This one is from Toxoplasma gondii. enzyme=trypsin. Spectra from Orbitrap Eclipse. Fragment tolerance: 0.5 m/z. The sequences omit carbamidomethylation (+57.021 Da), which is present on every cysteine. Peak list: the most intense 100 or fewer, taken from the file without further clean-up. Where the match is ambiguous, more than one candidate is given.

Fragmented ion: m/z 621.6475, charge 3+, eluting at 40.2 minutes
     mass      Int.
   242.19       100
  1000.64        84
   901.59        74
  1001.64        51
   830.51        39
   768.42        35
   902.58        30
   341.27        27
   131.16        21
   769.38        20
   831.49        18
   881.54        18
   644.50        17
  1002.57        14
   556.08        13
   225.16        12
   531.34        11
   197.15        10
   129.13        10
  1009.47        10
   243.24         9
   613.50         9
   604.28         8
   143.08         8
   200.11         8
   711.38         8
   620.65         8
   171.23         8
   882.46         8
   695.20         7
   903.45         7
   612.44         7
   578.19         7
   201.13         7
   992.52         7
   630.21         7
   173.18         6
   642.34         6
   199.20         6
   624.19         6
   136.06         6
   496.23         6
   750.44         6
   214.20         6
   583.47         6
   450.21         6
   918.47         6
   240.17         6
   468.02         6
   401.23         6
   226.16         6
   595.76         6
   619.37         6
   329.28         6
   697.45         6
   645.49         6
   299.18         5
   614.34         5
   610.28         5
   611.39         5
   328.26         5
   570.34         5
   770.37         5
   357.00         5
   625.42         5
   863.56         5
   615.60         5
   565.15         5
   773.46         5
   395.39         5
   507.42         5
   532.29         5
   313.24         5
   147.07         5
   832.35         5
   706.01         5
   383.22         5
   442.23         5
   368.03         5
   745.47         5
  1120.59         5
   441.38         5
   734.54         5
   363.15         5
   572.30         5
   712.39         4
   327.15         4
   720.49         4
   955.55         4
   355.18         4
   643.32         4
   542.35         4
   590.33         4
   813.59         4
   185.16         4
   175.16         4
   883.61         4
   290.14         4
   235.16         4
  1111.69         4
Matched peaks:
147.07,y1 +K
363.15,y3 +TD
450.21,y4 +S
610.28,y5 +C
711.38,y6 +T
768.42,y7 +G
881.54,y8 +L
1009.47,y9 +Q
143.08,b2 +AA
242.19,b3 +V
341.27,b4 +V
129.13,y1-18
214.20,a3
712.39,y6 13C
769.38,y7 13C
882.46,y8 13C
Sequences that fit:
1. AAVVLSGQQQLGTCSTDK (near certain, 99%)
Modifications: only the fixed ones; Elemental formula: C76H131N23O29S; Bond coverage: 11 of 17; Source protein: Uncharacterized protein (TGME49_255160, S8F0C2); Species: Toxoplasma gondii; Order not fixed by the main ion series: L5-Q9, T16-D17